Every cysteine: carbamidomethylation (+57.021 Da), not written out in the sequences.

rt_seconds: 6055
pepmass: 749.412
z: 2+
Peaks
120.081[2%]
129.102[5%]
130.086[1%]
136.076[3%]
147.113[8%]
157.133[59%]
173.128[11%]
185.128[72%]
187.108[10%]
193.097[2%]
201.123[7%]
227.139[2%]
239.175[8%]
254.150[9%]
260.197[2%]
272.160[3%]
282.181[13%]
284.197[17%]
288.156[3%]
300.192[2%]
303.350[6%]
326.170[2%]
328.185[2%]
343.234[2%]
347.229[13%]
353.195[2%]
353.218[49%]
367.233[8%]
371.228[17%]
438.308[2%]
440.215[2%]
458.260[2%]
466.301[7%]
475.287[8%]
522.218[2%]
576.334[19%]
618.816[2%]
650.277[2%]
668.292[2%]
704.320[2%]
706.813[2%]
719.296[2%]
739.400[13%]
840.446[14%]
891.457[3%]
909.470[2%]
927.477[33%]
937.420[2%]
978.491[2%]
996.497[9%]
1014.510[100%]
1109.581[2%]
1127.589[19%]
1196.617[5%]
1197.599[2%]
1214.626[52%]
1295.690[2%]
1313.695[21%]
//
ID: AIVSISSTYTQSIK, 99%
Elemental formula: C66H112N16O23
Monoisotopic mass: 1496.8086 Da
Cleavages seen: 12 of 13
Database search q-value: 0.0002
Source protein: Cell division protein FtsA (ftsA, B9L9R6)
Position in protein: 71-84
Observed mass: 1496.809 Da
Peak assignments: y1-H2O = 129.102; y1-NH3 = 130.086; imm. Y = 136.076; y1 = 147.113; a2 = 157.133; SI-CO internal = 173.128; b2 = 185.128; VS internal = 187.108; SI internal = 201.123; y2 = 260.197; IVS-H2O internal = 282.181; b3 = 284.197; SIS internal = 288.156; IVS internal = 300.192; a4 = 343.234; y3 = 347.229; b4-H2O = 353.218; b4 = 371.228; y4-NH3 = 458.260; b5-H2O = 466.301; y4 = 475.287; y5 = 576.334; y6 = 739.400; y7 = 840.446; y8-H2O = 909.470; y8 = 927.477; y9-H2O = 996.497; y9 = 1014.510; y10-H2O = 1109.581; y10 = 1127.589; y11-H2O = 1196.617; y11-NH3 = 1197.599; y11 = 1214.626; y12-H2O = 1295.690; y12 = 1313.695

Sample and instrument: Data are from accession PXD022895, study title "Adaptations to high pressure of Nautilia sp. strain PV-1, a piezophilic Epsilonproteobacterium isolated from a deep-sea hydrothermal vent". The sample comes from Nautilia sp. PV-1. The sample: strain: PV-1; material: cells; genome: NZ_CP026530. For digestion, trypsin was used. Instrument used: Q Exactive HF.